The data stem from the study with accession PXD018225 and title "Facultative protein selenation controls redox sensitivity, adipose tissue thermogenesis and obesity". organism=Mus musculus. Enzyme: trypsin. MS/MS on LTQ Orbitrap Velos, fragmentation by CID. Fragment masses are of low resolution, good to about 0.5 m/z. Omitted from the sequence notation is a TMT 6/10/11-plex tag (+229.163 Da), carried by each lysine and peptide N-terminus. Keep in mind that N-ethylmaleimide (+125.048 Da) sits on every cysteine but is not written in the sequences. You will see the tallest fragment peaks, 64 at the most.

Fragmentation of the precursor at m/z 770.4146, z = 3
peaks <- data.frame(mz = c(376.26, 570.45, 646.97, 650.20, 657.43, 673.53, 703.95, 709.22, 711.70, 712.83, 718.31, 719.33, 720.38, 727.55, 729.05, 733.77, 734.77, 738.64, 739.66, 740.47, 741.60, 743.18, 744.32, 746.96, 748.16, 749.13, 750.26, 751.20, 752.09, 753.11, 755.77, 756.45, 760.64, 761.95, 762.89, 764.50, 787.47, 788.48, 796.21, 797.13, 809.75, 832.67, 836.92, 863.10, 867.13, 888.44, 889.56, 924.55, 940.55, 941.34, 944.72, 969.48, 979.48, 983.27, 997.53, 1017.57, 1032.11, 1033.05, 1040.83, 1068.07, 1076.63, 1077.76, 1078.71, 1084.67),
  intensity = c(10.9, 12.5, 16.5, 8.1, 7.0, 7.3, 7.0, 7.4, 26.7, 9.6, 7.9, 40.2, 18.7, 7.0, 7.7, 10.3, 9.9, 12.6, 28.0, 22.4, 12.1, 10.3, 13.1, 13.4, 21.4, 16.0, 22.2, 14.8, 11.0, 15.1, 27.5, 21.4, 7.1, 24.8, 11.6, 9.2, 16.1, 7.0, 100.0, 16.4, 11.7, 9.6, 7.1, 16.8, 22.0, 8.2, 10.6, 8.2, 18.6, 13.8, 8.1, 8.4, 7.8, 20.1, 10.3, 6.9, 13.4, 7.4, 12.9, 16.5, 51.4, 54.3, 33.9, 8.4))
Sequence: DMQDSKEETPLFLAAR
Conf.: near certain, 99%
Chemical formula: C95[13C]8H167N23[15N]2O32S
Mass error: +3.5 ppm
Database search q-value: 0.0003
From protein: Neurogenic locus notch homolog protein 3 (Notch3, Q61982)
Precursor neutral mass: 2308.222 Da
Peak assignments:
- y7, 787.47
- y8, 888.44
- y9, 1017.57
- y12^2, 796.21
- y15^2, 983.27
- b4, 719.33
- b7^2, 646.97
- b8^2, 711.70
- b9^2, 761.95
- b11^2, 867.13
- b12^2, 940.55
- b15^2, 1068.07
- y6-NH3, 673.53
- p-H2O^3, 764.50
- b4 13C, 720.38
- y7 13C, 788.48